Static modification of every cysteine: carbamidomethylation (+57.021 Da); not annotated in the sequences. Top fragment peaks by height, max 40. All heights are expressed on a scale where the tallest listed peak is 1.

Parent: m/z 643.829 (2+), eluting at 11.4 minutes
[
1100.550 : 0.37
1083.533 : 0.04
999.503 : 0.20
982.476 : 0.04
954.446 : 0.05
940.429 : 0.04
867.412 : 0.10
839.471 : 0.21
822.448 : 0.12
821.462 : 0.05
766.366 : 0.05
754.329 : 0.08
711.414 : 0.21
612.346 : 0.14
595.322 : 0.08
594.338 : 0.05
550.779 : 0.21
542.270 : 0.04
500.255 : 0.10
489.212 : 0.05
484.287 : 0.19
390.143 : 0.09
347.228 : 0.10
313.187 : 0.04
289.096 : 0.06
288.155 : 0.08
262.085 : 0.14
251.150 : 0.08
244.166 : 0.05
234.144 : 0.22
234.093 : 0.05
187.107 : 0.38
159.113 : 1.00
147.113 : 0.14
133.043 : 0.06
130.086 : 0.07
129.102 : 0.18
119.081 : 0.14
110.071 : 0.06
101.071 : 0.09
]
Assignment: SVTCQVQHLSK
Assignment confidence: 0.99
Modifications: only the fixed ones
Formula: C53H91N17O18S
Explained intensity: 91%
Backbone bonds with an ion: 9 of 10
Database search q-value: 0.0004
Precursor neutral mass: 1285.643 Da
Termini: one end was not made by the enzyme
Labelled peaks: 101.071 -> immonium Q | 110.071 -> immonium H | 129.102 -> y1-H2O+ | 130.086 -> y1-NH3+ | 133.043 -> immonium C(cam) | 147.113 -> y1+ | 159.113 -> a2+ | 187.107 -> b2+ | 234.093 -> int. TC-CO | 234.144 -> y2+ | 251.150 -> int. HL | 262.085 -> int. TC | 288.155 -> b3+ | 289.096 -> int. CQ | 347.228 -> y3+ | 390.143 -> int. TCQ | 484.287 -> y4+ | 489.212 -> int. VTCQ | 500.255 -> y8++ | 542.270 -> y9-NH3++ | 550.779 -> y9++ | 594.338 -> y5-H2O+ | 595.322 -> y5-NH3+ | 612.346 -> y5+ | 711.414 -> y6+ | 821.462 -> y7-H2O+ | 822.448 -> y7-NH3+ | 839.471 -> y7+ | 940.429 -> b8+ | 982.476 -> y8-NH3+ | 999.503 -> y8+ | 1083.533 -> y9-NH3+ | 1100.550 -> y9+

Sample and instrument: The enzyme used for digestion was trypsin. Spectra from Orbitrap Exploris 480.